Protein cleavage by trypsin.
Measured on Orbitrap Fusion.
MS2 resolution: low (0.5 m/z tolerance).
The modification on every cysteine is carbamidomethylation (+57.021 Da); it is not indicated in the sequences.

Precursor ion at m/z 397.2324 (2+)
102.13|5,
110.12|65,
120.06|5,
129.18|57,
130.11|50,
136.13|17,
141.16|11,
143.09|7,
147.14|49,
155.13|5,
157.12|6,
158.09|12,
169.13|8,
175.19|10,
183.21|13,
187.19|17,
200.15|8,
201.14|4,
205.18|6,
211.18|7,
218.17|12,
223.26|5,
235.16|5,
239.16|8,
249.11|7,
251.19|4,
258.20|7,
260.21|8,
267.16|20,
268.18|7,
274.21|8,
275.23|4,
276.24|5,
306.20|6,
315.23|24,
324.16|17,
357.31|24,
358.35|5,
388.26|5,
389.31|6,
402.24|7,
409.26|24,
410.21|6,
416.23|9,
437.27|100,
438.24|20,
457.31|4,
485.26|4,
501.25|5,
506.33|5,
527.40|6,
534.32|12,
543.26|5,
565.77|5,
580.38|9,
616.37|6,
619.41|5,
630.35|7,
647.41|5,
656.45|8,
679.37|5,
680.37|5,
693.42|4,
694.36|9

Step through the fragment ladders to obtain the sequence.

For precursor m/z 397.2324 and charge 2+: neutral mass 792.450 Da.

Starting from water plus a proton (19.018), the y series reads from the C-terminus:
y1 147.14: +128.12 = K/Q
y2 260.21: +113.07 = L/I
y3 357.31: +97.10 = P
y5 527.40: +170.09 = perhaps A + V, or G + L/I (order unknown)
y6 656.45: +129.05 = E
From the last y ion up to MH+: 137.01 = H

For the b series, read from the N-terminus and start from a proton (1.007):
b2 267.16: +266.15 = perhaps E + H (order unknown)
b3 324.16: +57.00 = G
b4 437.27: +113.11 = L/I
b5 534.32: +97.05 = P
b6 647.41: +113.09 = L/I
From: last b ion; to: whole peptide (MH+ - H2O); difference: 128.04 = K/Q

The peptide comes out as HEGIPIK, calculated mass 792.449 Da. The masses do not tell L from I or K from Q, so that choice is not read from the ladders.

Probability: 0.99
Assigned peaks: 129.18 y1-H2O; 147.14 y1; 239.16 a2; 249.11 b2-H2O; 260.21 y2; 267.16 b2; 306.20 b3-H2O; 324.16 b3; 357.31 y3; 358.35 y3 13C; 409.26 a4; 437.27 b4; 438.24 b4 13C; 506.33 a5; 527.40 y5; 534.32 b5; 619.41 a6; 647.41 b6; 656.45 y6